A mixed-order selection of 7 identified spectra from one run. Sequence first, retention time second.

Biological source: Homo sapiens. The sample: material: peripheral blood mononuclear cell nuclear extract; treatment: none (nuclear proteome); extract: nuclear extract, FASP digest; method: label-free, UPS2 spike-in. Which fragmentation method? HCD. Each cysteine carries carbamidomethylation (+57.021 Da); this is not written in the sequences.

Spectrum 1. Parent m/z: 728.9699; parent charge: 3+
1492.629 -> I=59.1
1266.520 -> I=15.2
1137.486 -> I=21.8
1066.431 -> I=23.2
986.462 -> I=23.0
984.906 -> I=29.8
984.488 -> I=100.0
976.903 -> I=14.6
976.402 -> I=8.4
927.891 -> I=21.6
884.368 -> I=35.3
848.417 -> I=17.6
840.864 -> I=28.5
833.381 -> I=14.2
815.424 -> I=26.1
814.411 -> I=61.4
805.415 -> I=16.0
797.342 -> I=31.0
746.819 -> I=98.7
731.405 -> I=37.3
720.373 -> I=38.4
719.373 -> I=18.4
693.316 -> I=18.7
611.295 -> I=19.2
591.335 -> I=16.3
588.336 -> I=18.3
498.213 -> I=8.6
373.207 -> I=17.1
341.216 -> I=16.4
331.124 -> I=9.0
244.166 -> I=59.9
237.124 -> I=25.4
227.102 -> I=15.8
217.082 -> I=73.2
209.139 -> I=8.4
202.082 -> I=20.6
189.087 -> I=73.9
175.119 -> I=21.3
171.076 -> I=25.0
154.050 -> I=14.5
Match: SENSSSTPEECEEMSEKPK
Match confidence: confident
What each peak is: {"a2": 189.087, "int(NS)": 202.082, "b2": 217.082, "int(PE)": 227.102, "y2": 244.166, "b3": 331.124, "y5": 588.336, "y6": 719.373, "y12++": 746.819, "y13++": 797.342, "y14++": 840.864, "y7": 848.417, "y15++": 884.368, "y16++": 927.891, "y17-NH3++": 976.402, "y17-NH3++ M+1": 976.903, "y17++": 984.906, "y9": 1137.486, "y12": 1492.629}
Elution time: 49.2 minutes

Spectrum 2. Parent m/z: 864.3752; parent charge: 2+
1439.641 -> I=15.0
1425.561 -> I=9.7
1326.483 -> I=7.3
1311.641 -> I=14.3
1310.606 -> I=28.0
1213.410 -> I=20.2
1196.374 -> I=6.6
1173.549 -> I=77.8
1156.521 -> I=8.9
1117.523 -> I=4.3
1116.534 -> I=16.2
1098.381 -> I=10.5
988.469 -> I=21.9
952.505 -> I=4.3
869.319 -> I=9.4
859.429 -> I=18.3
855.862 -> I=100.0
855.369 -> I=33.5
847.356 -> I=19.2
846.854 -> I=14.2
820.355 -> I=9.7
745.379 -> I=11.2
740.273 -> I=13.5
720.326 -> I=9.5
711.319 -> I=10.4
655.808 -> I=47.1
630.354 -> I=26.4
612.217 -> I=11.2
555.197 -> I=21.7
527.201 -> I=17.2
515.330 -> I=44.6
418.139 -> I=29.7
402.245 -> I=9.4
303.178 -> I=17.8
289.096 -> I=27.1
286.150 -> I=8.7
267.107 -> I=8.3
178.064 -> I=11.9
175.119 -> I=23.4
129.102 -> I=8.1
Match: CQEHGQENDDLVQR
Match confidence: confident
What each peak is: {"y1": 175.119, "int(EH)": 267.107, "y2-NH3": 286.150, "b2": 289.096, "y2": 303.178, "y3": 402.245, "b3": 418.139, "y4": 515.330, "a4": 527.201, "b4": 555.197, "b5": 612.217, "y5": 630.354, "y11++": 655.808, "y12-H2O++": 711.319, "y12++": 720.326, "b6": 740.273, "y6": 745.379, "precursor-H2O++": 855.369, "precursor-NH3++": 855.862, "y7": 859.429, "b7": 869.319, "y8": 988.469, "b9": 1098.381, "y9": 1116.534, "y10-NH3": 1156.521, "y10": 1173.549, "b10-NH3": 1196.374, "b10": 1213.410, "y11": 1310.606, "b11": 1326.483, "b12": 1425.561, "y12": 1439.641}
Elution time: 37.6 minutes

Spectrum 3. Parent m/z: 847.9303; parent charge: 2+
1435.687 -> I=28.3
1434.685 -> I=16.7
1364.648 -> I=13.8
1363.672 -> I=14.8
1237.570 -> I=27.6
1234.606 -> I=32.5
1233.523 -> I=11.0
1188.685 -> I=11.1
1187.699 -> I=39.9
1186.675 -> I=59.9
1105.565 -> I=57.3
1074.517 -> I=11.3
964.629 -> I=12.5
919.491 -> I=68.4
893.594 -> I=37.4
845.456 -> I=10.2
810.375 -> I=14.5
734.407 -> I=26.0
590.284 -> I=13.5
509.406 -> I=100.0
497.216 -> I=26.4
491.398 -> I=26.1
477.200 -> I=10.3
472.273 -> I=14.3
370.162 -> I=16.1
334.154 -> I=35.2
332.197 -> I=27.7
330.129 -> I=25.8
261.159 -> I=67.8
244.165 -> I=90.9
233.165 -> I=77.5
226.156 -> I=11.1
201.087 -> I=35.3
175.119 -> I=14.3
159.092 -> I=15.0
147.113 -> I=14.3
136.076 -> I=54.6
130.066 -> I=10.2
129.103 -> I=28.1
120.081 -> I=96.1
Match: LFAEEWGQYVDLPK
Match confidence: confident
What each peak is: {"imm F": 120.081, "y1-H2O": 129.103, "imm Y": 136.076, "y1": 147.113, "imm W": 159.092, "int(AE)": 201.087, "y2-H2O": 226.156, "a2": 233.165, "y2": 244.165, "b2": 261.159, "int(AEE)": 330.129, "b3": 332.197, "y4": 472.273, "int(FAEE)": 477.200, "b5": 590.284, "y6": 734.407, "y8": 919.491, "y9": 1105.565, "y10": 1234.606, "y12": 1434.685, "y12 M+1": 1435.687}
Elution time: 220.1 minutes

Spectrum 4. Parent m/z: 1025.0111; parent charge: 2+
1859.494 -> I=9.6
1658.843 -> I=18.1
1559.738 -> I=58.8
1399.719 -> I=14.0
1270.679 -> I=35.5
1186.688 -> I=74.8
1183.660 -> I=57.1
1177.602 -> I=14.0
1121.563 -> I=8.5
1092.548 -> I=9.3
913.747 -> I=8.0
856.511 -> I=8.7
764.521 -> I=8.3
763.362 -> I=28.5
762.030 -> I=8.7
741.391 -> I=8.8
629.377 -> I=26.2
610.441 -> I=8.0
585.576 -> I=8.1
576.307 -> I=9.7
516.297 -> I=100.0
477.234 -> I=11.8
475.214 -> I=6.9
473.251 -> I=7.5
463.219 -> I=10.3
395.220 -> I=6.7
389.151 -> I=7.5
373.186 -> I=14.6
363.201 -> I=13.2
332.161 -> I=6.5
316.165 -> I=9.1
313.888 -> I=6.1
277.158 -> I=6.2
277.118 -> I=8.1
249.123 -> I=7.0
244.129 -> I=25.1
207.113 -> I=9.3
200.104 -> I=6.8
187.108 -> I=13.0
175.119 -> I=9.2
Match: SVGFVCESPTEQVLPMLR
Match confidence: confident
What each peak is: {"y1": 175.119, "b2": 187.108, "b3": 244.129, "b4-H2O": 373.186, "int(VCE)": 389.151, "y4": 516.297, "y5": 629.377, "y7": 856.511, "y10": 1183.660, "y11": 1270.679, "y12": 1399.719, "y13": 1559.738, "y14": 1658.843}
Elution time: 219.7 minutes

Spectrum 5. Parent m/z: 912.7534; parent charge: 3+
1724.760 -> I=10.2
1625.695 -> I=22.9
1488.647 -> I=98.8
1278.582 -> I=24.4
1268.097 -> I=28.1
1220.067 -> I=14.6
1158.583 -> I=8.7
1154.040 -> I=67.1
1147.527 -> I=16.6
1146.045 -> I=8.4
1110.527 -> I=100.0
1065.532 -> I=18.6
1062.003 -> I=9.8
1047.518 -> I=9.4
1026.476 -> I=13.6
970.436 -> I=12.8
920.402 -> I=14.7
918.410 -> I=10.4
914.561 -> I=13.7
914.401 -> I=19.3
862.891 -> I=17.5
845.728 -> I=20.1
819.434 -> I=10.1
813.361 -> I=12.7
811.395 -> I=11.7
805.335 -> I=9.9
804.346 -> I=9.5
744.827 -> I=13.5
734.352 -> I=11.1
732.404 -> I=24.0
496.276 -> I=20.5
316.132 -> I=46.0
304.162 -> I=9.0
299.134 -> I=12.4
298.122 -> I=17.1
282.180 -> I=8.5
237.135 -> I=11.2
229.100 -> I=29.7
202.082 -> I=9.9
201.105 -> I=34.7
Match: NSPMSPALVDVHPEDTQLEENEER
Match confidence: confident
What each peak is: {"int(PM-CO)": 201.105, "b2": 202.082, "int(PM)": 229.100, "int(VH)": 237.135, "int(PAL)": 282.180, "int(SPM-H2O)": 298.122, "b3": 299.134, "y2": 304.162, "int(SPM)": 316.132, "int(PALVD)": 496.276, "y12++": 744.827, "y13-H2O++": 804.346, "y6": 805.335, "y13++": 813.361, "y22+++": 845.728, "y14++": 862.891, "y7": 918.410, "y15++": 920.402, "y17++": 1026.476, "y18++": 1062.003, "y19++": 1110.527, "y9": 1147.527, "y20++": 1154.040, "y22++": 1268.097, "y12": 1488.647, "y13": 1625.695, "y14": 1724.760}
Elution time: 153.1 minutes

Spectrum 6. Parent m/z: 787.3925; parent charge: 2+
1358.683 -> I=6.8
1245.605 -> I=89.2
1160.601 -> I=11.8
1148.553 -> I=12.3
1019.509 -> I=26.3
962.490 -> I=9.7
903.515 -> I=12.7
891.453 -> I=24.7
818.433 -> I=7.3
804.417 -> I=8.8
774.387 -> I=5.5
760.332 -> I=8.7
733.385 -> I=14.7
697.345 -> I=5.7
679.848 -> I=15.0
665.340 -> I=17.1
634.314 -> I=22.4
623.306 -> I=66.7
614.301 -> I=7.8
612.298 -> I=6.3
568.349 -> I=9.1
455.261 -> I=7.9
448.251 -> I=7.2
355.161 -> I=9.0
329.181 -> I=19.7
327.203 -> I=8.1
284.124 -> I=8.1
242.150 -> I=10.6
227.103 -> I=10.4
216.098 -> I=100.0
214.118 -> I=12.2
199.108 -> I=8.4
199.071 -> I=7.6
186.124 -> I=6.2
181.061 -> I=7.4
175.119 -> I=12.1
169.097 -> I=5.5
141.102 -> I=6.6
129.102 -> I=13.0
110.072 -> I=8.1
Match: SQLPEGASAVGESSVR
Match confidence: confident
What each peak is: {"y1": 175.119, "b2-NH3": 199.071, "int(PE-CO)": 199.108, "b2": 216.098, "int(PE)": 227.103, "int(QL)": 242.150, "int(PEG)": 284.124, "b3": 329.181, "int(PEGA)": 355.161, "y4": 448.251, "b6": 612.298, "y13-H2O++": 614.301, "y13++": 623.306, "y6": 634.314, "y14++": 679.848, "y7": 733.385, "y8": 804.417, "y9": 891.453, "y10": 962.490, "y11": 1019.509, "y12": 1148.553, "y13": 1245.605, "y14": 1358.683}
Elution time: 93.1 minutes

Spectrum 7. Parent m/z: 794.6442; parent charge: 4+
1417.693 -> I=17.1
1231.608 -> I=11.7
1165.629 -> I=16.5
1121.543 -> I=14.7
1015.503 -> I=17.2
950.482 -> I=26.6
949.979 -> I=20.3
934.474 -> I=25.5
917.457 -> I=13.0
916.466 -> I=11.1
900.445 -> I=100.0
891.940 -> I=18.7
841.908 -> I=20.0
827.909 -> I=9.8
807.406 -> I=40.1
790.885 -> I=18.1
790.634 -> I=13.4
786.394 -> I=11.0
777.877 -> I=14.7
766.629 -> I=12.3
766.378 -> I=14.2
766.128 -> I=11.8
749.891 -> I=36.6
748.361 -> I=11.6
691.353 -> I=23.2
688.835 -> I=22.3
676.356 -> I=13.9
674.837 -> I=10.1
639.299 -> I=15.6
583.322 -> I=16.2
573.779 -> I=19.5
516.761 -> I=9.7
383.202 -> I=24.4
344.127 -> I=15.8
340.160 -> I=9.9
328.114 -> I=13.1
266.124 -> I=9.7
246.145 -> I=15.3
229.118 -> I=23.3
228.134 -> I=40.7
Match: NPQTHLKDPDMVWDFWSLRPESLHQV
Match confidence: confident
What each peak is: {"y2-H2O": 228.134, "y2-NH3": 229.118, "y2": 246.145, "int(HQ)": 266.124, "int(DPD)": 328.114, "b3": 340.160, "int(PDM)": 344.127, "y3": 383.202, "b10++": 573.779, "y5": 583.322, "b11++": 639.299, "y11++": 676.356, "b12++": 688.835, "b6": 691.353, "y12++": 749.891, "y25++++": 766.128, "y25++++ M+1": 766.378, "y25++++ M+2": 766.629, "y13++": 807.406, "y14-NH3++": 891.940, "y14++": 900.445, "b8-H2O": 916.466, "b8": 934.474, "y15++": 949.979, "y15++ M+1": 950.482, "y16++": 1015.503, "y18++": 1121.543, "y10": 1165.629}
Elution time: 223.7 minutes